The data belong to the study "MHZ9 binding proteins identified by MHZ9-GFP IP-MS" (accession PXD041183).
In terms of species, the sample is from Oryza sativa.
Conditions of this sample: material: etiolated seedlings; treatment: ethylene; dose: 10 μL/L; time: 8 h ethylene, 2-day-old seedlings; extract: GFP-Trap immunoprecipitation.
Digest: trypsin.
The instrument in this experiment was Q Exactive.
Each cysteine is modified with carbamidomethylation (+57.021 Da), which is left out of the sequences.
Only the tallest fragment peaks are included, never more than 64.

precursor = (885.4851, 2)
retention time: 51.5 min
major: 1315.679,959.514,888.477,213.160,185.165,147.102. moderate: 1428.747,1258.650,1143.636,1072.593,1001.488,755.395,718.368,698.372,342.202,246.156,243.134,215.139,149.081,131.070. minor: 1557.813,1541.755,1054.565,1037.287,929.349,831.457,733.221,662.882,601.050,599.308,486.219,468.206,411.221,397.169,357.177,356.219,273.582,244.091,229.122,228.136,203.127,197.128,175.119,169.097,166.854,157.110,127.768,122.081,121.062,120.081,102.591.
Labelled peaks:
- y1, 175.119
- y2, 246.156
- y6, 718.368
- y7, 831.457
- y8, 888.477
- y9, 959.514
- y10, 1072.593
- y11, 1143.636
- y12, 1258.650
- y13, 1315.679
- y15, 1557.813
- b2, 213.160
- b3, 342.202
- b7, 698.372
- y5-H2O, 599.308
- a2, 185.165
- internal LT-H2O, 197.128
- internal LT, 215.139
- internal LE, 243.134
- internal GDA, 244.091
- internal LEL, 356.219
- internal LGDA, 357.177
Best hit: VLELGDAIAGLTLEEAR (99%)
Chemical formula: C77H132N20O27
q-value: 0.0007
Observed mass: 1768.956 Da
Order not fixed by the main ion series: V1-L2, T12-E15